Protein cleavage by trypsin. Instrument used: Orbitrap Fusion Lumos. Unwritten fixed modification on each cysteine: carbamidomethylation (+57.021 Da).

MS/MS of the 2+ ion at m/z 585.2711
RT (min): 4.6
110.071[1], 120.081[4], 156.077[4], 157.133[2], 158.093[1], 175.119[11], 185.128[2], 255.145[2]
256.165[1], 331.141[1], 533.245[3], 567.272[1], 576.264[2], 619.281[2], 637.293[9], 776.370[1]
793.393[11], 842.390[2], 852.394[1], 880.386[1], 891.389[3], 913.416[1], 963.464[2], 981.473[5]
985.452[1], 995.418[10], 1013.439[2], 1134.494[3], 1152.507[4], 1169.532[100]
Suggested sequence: GGFDRPSYDR 0.90
Molecular formula: C50H72N16O17
Calculated monoisotopic mass: 1168.5261 Da
Matched intensity: 82%
Backbone bonds with an ion: 4 of 9
Measured neutral mass: 1168.528 Da
Ions assigned: 175.119 -> y1, 637.293 -> y5, 793.393 -> y6, 533.245 -> b5, 880.386 -> b8, 995.418 -> b9, 158.093 -> y1-NH3, 619.281 -> y5-H2O, 776.370 -> y6-NH3, 891.389 -> y7-NH3, 852.394 -> a8, 576.264 -> prec-H2O²⁺, 1169.532 -> prec, 120.081 -> Imm-F